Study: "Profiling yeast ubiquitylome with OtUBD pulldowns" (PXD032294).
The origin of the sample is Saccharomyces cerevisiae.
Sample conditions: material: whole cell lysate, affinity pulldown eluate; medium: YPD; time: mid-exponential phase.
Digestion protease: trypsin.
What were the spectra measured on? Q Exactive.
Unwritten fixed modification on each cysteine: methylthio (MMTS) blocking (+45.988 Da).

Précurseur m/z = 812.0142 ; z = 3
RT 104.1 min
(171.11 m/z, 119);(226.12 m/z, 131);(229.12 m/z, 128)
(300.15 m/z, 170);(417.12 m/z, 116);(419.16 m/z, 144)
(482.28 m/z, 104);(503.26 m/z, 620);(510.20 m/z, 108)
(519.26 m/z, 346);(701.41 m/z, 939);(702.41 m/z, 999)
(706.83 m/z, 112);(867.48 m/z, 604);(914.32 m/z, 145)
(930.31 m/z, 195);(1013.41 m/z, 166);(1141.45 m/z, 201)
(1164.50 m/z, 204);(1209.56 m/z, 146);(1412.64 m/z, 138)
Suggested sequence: AEDGHDSMAVQIADSSDWPQM(ox)K
How sure: 55%
Fragment annotation:
m/z 519.26: y4
m/z 510.20: b5
m/z 914.32: b9
m/z 1013.41: b10
m/z 1141.45: b11